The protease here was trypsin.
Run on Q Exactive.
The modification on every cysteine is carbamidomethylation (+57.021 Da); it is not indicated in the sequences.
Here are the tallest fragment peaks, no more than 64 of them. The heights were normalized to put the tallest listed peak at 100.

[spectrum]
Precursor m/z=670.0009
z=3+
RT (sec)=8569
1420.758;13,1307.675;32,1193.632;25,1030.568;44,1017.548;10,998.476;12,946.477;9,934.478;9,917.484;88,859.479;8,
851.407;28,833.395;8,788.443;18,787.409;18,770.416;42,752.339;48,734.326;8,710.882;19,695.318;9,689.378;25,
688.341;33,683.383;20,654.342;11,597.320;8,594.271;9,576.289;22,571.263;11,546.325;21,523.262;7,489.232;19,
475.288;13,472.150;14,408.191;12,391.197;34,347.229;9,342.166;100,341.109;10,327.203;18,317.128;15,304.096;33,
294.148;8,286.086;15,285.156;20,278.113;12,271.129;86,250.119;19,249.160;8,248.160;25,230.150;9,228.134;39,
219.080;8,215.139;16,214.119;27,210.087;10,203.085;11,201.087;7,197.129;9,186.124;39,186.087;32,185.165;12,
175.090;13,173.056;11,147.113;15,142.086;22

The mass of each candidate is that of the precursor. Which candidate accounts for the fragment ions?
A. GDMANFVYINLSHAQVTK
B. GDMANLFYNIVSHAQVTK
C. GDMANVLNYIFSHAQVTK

C. Matched b and y ions by option: 9 for A, 9 for B and 17 for C.

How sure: very strong
Ion assignments: 147.113 (y1), 173.056 (b2), 230.150 (y2-H2O), 248.160 (y2), 285.156 (internal-ANV), 286.086 (b3-H2O), 304.096 (b3), 317.128 (internal-MAN), 327.203 (internal-NVL), 347.229 (y3), 391.197 (internal-LNY), 472.150 (b5-NH3), 475.288 (y4), 546.325 (y5), 597.320 (y10²⁺), 654.342 (y11²⁺), 683.383 (y6), 710.882 (y12²⁺), 770.416 (y7), 917.484 (y8), 1030.568 (y9), 1193.632 (y10), 1307.675 (y11), 1420.758 (y12)